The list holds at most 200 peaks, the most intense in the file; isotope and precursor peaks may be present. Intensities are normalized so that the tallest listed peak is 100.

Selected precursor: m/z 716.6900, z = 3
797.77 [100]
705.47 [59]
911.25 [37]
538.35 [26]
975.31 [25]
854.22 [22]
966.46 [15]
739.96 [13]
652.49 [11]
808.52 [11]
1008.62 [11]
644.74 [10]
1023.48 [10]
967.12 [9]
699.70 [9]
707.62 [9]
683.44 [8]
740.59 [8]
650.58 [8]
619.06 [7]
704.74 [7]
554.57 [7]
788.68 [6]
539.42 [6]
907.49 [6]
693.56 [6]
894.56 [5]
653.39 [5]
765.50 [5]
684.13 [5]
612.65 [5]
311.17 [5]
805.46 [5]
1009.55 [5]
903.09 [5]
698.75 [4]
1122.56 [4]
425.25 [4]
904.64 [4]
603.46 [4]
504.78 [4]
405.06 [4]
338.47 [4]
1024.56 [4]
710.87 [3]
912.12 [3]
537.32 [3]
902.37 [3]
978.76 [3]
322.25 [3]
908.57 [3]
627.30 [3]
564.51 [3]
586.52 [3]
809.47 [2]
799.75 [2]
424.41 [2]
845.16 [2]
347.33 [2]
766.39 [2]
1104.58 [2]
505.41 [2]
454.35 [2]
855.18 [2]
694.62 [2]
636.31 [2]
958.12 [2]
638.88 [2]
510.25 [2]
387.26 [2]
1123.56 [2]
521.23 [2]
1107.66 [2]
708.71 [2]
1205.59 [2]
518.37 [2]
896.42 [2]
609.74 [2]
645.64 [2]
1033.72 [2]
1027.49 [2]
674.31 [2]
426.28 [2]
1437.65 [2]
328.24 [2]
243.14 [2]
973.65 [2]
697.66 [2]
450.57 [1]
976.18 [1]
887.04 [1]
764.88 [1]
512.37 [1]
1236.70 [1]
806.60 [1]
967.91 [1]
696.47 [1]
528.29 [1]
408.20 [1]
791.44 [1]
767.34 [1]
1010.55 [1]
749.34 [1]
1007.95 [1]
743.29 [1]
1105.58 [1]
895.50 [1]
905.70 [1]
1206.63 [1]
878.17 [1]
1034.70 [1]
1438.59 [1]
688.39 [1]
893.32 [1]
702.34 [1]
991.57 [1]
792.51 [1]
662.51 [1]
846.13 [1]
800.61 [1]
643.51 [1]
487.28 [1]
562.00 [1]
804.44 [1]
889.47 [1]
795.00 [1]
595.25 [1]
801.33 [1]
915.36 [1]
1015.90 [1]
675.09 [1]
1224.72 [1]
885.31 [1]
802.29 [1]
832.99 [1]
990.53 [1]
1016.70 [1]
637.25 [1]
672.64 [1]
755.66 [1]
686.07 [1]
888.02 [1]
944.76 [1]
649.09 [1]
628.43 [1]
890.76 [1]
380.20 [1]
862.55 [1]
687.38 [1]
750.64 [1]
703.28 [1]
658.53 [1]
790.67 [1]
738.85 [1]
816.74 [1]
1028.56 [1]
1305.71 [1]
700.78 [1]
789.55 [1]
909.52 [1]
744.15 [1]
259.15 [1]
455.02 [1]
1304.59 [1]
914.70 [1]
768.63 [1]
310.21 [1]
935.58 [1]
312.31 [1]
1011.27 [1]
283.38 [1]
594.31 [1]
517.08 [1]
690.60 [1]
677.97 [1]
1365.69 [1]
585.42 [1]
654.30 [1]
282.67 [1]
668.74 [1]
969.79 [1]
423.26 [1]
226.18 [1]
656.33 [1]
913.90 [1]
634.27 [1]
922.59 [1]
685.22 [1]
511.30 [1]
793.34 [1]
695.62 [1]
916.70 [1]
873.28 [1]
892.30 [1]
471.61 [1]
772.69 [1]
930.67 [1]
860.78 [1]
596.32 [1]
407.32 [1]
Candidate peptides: {"QAQNLDIEEVTVDENKFR": "99%"}
Modifications: none; Chemical formula: C91H146N26O34; Calculated monoisotopic mass: 2147.0495 Da; Error: -0.6 ppm; Bonds covered: 14 of 17; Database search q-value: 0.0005; Precursor neutral mass: 2147.048 Da
Peak labels: 311.17 b(3)-NH3+, 322.25 y(2)+, 347.33 y(5)++, 425.25 b(4)-NH3+, 426.28 b(4)-NH3+ 13C, 454.35 y(7)++, 537.32 b(5)-H2O+, 538.35 b(5)-NH3+, 539.42 b(5)-NH3+ 13C, 554.57 y(9)++, 564.51 y(4)+, 619.06 y(10)++, 644.74 y(16)-H2O+++ or y(16)-NH3+++, 652.49 b(6)-H2O+, 683.44 y(11)++, 693.56 y(5)+, 694.62 y(5)+ 13C, 739.96 y(12)++, 765.50 b(7)-H2O+, 797.77 y(13)++, 808.52 y(6)+, 809.47 y(6)+ 13C, 854.22 y(14)++, 894.56 b(8)-H2O+, 895.50 b(8)-H2O+ 13C, 907.49 y(7)+, 908.57 y(7)+ 13C, 911.25 y(15)++, 966.46 y(16)-H2O++ or y(16)-NH3++, 975.31 y(16)++, 1008.62 y(8)+, 1009.55 y(8)+ 13C, 1023.48 b(9)-H2O+

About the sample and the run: Organism: Magallana gigas. Sample details: material: gill mitochondria. For digestion, trypsin was used. Fragmentation = CID. Expect fragment mass errors of up to 0.5 m/z.